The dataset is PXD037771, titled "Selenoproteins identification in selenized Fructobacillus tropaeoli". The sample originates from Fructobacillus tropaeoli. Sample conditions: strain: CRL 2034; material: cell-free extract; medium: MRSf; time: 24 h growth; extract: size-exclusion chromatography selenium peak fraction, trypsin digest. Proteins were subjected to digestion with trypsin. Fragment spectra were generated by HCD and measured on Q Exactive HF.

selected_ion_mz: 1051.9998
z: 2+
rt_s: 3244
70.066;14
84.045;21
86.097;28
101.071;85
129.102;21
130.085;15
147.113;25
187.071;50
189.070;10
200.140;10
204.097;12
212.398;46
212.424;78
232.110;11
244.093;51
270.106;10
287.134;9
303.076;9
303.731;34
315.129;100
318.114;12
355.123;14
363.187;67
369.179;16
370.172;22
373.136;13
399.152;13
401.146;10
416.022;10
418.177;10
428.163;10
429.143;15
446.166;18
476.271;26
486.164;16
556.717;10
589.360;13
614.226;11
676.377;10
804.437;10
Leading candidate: ADQMGEGEPGVDLGASIISEK - fairly high
Calculated monoisotopic mass: 2101.9838 Da
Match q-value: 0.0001
From protein: Cyclic-di-AMP phosphodiesterase (FTRO_0080370, A0A3F3H2Z5)
Residues the ladder does not order: A1-D2, G5-L13, G14-A15, S19-E20
Marked peaks: [(147.113, "y1"), (363.187, "y3"), (476.271, "y4"), (589.360, "y5"), (676.377, "y6"), (804.437, "y8"), (187.071, "b2"), (315.129, "b3"), (446.166, "b4"), (129.102, "y1-H2O"), (130.085, "y1-NH3"), (428.163, "b4-H2O"), (429.143, "b4-NH3"), (486.164, "b5-NH3"), (614.226, "b6-H2O"), (287.134, "a3"), (418.177, "a4"), (189.070, "int MG"), (244.093, "int DQ"), (318.114, "int MGE"), (369.179, "int PGVD"), (373.136, "int GEGE"), (70.066, "P immonium"), (84.045, "E-H2O immonium"), (86.097, "L/I immonium"), (101.071, "Q immonium")]